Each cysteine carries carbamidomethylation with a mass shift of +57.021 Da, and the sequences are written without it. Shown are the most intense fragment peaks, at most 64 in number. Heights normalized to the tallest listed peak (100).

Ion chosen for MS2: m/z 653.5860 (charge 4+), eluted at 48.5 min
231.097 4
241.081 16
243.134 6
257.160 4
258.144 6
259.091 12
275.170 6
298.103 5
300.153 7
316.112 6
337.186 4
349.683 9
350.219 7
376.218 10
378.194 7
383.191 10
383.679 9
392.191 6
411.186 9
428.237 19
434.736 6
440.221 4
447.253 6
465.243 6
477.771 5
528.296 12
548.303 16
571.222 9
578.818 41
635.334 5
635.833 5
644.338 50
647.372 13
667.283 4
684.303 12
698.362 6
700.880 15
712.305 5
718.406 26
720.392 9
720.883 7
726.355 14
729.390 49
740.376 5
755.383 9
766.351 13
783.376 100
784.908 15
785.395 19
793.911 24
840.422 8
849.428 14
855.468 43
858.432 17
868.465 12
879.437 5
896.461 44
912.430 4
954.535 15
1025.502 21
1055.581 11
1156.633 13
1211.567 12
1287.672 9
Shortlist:
#1 VIHDNFGIEEGLMTTVHAVTATQK (confidence 0.99)
PTMs: none
Theoretical neutral mass: 2610.3112 Da
Error: +1.4 ppm
Matched intensity: 91%
Backbone bonds with an ion: 19 of 23
Precursor neutral mass: 2610.315 Da
Ions assigned: 275.17 [y2+], 376.22 [y3+], 447.25 [y4+], 548.30 [y5+], 647.37 [y6+], 718.41 [y7+], 855.47 [y8+], 428.24 [y8++], 954.54 [y9+], 477.77 [y9++], 1055.58 [y10+], 528.30 [y10++], 1156.63 [y11+], 578.82 [y11++], 1287.67 [y12+], 644.34 [y12++], 700.88 [y13++], 729.39 [y14++], 793.91 [y15++], 858.43 [y16++], 350.22 [b3+], 465.24 [b4+], 726.36 [b6+], 783.38 [b7+], 392.19 [b7++], 896.46 [b8+], 1025.50 [b9+], 1211.57 [b11+], 257.16 [y2-H2O+], 258.14 [y2-NH3+], 635.33 [y12-H2O++], 720.39 [y14-H2O++], 720.88 [y14-NH3++], 784.91 [y15-H2O++], 785.40 [y15-NH3++], 849.43 [y16-H2O++], 766.35 [b7-NH3+], 383.19 [b7-H2O++], 383.68 [b7-NH3++], 879.44 [b8-NH3+], 440.22 [b8-NH3++], 698.36 [a6+], 755.38 [a7+], 868.47 [a8+], 231.10 [internal EE-CO], 241.08 [internal EE-H2O], 243.13 [internal IE], 259.09 [internal EE], 298.10 [internal EEG-H2O], 300.15 [internal GIE], 316.11 [internal EEG], 635.83 [y12-H2O++ iso1]

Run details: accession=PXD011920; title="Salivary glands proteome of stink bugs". Sample conditions: material: salivary glands (mature females); extract: soluble protein, trypsin digest. Cleavage enzyme: trypsin. The peptides were measured on Q Exactive Plus.